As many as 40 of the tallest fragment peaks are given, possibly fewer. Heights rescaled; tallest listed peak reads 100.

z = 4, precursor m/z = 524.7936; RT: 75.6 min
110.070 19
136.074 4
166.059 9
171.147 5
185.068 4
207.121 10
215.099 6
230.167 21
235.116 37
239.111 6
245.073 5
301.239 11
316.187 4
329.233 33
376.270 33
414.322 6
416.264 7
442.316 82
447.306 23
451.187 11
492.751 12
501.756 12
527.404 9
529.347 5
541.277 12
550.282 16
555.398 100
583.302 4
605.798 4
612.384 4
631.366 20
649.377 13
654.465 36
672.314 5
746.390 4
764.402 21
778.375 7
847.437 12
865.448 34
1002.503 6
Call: (+229.16)-VLLVVDEPHTDW(+15.99)AK(+229.16), probable
Elemental formula: C91[13C]8H156N20[15N]2O27 | Monoisotopic mass: 2095.1719 Da | Precursor mass error: -12.7 ppm | Cleavages seen: 12 of 13 | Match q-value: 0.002 | Protein: Synapsin-2 (Syn2, Q64332) | Position in protein: 116-129 | Organism: Mus musculus | Order not fixed by the main ion series: D6-E7
Peak labels:
110.070 19 immonium H
136.074 4 none
166.059 9 none
171.147 5 none
185.068 4 none
207.121 10 internal-PH-CO
215.099 6 internal-VD
230.167 21 whole tag
235.116 37 internal-PH
239.111 6 internal-HT
245.073 5 internal-DE
301.239 11 a1
316.187 4 none
329.233 33 b1
376.270 33 y1
414.322 6 a2
416.264 7 none
442.316 82 b2
447.306 23 y2
451.187 11 internal-PHTD
492.751 12 y6-H2O++
501.756 12 y6++
527.404 9 a3
529.347 5 none
541.277 12 y7-H2O++
550.282 16 y7++
555.398 100 b3
583.302 4 none
605.798 4 y8-H2O++
612.384 4 none
631.366 20 y3-H2O
649.377 13 y3
654.465 36 b4
672.314 5 y9++
746.390 4 y4-H2O
764.402 21 y4
778.375 7 none
847.437 12 y5-H2O
865.448 34 y5
1002.503 6 y6

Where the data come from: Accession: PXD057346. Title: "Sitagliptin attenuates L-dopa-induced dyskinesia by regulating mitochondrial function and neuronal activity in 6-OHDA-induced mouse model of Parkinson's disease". The sample under study is from Mus musculus. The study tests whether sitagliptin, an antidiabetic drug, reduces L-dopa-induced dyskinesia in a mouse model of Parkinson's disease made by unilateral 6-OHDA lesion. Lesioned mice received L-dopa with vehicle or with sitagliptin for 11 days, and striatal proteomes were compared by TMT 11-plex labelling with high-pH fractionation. Conditions of this sample: run type: fraction series; material: striatum; mixed conditions: vehicle + L-dopa and sitagliptin + L-dopa; fraction: fraction 05. The digest was prepared with trypsin. Fragmentation by HCD; spectra measured on Orbitrap Exploris 240.